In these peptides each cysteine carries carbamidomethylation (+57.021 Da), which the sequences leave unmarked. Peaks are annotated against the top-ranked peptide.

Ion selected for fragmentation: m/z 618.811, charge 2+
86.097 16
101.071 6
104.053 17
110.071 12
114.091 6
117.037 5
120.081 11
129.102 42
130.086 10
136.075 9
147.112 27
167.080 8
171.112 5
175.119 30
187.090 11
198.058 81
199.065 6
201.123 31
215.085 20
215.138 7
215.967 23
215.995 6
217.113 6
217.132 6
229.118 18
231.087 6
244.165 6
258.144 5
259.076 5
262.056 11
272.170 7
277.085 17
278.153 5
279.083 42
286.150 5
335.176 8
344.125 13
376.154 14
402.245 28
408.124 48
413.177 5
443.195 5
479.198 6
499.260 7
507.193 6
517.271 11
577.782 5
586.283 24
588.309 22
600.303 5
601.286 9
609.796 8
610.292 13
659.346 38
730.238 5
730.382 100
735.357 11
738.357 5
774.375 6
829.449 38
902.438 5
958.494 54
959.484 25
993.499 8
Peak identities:
mz,ion
101.071,imm. Q
104.053,imm. M
120.081,imm. F
129.102,y1-H2O
130.086,y1-NH3
147.112,y1
278.153,y2
335.176,y3
499.260,b4
609.796,parent-H2O²⁺
610.292,parent-NH3²⁺
738.357,y6
774.375,b6
902.438,b7
959.484,b8
Top hit: (ac)-RNSVFQQGMK (doubtful)
Precursor neutral mass: 1235.607 Da

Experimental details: The sample originates from Mus musculus. The sample: strain: C57BL/6; material: jejunum enterocytes. Proteins were subjected to digestion with trypsin. Ions fragmented via HCD.